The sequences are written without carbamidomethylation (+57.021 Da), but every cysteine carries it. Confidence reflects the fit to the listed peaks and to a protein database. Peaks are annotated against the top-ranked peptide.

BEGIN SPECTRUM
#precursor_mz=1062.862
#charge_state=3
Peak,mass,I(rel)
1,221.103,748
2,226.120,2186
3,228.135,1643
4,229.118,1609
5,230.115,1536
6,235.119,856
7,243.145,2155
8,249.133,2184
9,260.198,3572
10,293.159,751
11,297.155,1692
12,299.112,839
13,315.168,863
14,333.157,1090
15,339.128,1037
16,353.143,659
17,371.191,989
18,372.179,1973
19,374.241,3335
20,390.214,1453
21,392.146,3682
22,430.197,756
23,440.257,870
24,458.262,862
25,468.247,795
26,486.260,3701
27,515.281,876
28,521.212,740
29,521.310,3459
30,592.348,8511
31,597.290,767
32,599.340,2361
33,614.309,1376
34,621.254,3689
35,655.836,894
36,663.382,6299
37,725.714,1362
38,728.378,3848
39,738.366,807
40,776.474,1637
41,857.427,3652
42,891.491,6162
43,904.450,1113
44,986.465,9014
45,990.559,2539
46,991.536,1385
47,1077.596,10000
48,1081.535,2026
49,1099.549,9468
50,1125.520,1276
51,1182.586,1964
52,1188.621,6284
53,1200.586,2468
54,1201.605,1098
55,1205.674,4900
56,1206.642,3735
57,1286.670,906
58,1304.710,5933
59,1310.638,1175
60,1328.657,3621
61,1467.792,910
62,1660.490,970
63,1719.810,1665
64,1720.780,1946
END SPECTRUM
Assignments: 260.20 = y2, 374.24 = y3, 521.31 = y4, 592.35 = y5, 663.38 = y6, 776.47 = y7, 891.49 = y8, 990.56 = y9, 1077.60 = y10, 1205.67 = y11, 1304.71 = y12, 1467.79 = y13, 486.26 = b5, 599.34 = b6, 728.38 = b7, 857.43 = b8, 986.47 = b9, 1099.55 = b10, 1200.59 = b11, 1328.66 = b12, 1719.81 = b15, 1188.62 = y11-NH3, 468.25 = b5-H2O, 1081.54 = b10-H2O, 1182.59 = b11-H2O, 1310.64 = b12-H2O, 458.26 = a5, 228.14 = int. VQ, 229.12 = int. DI, 230.12 = int. TQ, 243.15 = int. NK, 297.16 = int. VQS-H2O, 315.17 = int. VQS, 333.16 = int. AFN, 371.19 = int. DIAA, 372.18 = int. LEE, 390.21 = int. FNK, 392.15 = int. FED, 430.20 = int. QSVD
Peptide candidates:
  VGTDILEEEITQFEDYVQSVDIAAFNKI, 99%
Modifications: none
Chemical formula: C143H220N32O50
Calculated monoisotopic mass: 3185.5656 Da
Cleavages seen: 20 of 27
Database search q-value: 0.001
Measured neutral mass: 3185.564 Da
Residues the ladder does not order: V1-I5, F13-D15, K27-I28

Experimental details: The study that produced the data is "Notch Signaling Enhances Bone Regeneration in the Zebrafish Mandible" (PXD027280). Organism of origin: Danio rerio. The proteins underwent trypsin digestion. Note that the instrument was Q Exactive HF. Fragments with a clear isotope pattern were recalculated as singly charged ions.